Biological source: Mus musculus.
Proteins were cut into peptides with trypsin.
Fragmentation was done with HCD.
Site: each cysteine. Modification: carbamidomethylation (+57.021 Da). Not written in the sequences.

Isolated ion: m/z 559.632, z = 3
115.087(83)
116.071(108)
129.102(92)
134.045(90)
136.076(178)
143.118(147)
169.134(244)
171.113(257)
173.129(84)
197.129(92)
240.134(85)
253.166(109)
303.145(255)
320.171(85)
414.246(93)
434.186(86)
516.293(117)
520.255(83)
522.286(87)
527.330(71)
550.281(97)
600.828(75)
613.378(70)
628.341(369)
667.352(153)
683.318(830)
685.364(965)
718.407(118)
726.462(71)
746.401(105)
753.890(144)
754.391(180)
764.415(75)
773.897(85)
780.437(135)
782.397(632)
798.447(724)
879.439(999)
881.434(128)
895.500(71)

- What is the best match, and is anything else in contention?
  LGSLRVGDPVYRMVD (0.99)

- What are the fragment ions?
  y7 at 879.44, y5 at 683.32, b8 at 798.45, b2 at 171.11, PV-CO internal at 169.13, y13++ isotope at 754.39, imm. Y at 136.08, a2 at 143.12, y13++ at 753.89, b8-H2O at 780.44, PVYR internal at 516.29, PVYRMV internal at 746.40, VYRM internal at 550.28, GSLR internal at 414.25, PV internal at 197.13, y1 at 134.05, b3-H2O at 240.13, YR internal at 320.17, y4 at 520.26, b5 at 527.33, b9 at 895.50

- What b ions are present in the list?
  b2, b5, b8 and b9.

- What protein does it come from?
  Mitochondrial amidoxime reducing component 2 (Mtarc2, Q922Q1), residues 324 to 338.

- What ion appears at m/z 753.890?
  The peak at m/z 753.890 comes from y13++, that is, the last 13 residues (SLRVGDPVYRMVD), charge 2+.

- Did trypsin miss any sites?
  2, namely after R5 and R12.